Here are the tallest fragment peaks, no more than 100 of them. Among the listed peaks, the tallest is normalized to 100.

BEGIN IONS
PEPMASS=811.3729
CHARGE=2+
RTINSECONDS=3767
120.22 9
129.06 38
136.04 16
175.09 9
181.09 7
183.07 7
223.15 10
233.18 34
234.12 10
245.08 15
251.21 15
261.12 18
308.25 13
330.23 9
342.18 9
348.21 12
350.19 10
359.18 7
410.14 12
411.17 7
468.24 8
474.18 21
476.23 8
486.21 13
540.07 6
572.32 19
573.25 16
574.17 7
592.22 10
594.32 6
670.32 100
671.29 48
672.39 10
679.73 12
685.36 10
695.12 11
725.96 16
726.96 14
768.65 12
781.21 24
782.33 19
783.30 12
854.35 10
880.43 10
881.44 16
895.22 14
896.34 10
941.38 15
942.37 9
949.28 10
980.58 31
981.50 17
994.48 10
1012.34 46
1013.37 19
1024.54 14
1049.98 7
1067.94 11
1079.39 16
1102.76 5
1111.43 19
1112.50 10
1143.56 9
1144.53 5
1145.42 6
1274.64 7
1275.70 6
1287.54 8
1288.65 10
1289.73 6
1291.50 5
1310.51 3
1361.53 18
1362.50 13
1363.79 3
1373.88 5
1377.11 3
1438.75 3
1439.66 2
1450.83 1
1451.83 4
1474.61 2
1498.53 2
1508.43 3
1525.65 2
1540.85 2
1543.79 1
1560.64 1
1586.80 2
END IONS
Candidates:
1) FLSYVASFDENDSK	confident, 99%
Modified residues: none
Formula: C73H104N16O26
Matched intensity: 29%
Bond coverage: 8 of 13
Precursor neutral mass: 1620.731 Da
Order not shown by the fragments: F8-D12, S13-K14
Peak annotations: y1-H2O = 129.06, imm. Y = 136.04, a2 = 233.18, y2 = 234.12, b2 = 261.12, b3-H2O = 330.23, b3 = 348.21, y5 or b5-H2O = 592.22, y7 = 854.35, y8 = 941.38, y8 isotope = 942.37, y9 = 1012.34, y9 isotope = 1013.37, y10 = 1111.43, y10 isotope = 1112.50, y11 = 1274.64, y11 isotope = 1275.70, y12 = 1361.53, y12 isotope = 1362.50, y13 = 1474.61

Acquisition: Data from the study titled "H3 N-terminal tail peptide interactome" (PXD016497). Source organism: Xenopus laevis. Experimental condition: material: egg extract; extract: biotinylated H3.3 N-terminal tail peptide pull-down, streptavidin beads. Digestion protease: trypsin. Peptides were fragmented with HCD and the spectra were recorded on Orbitrap Fusion. Fragment m/z values are accurate only to about 0.5.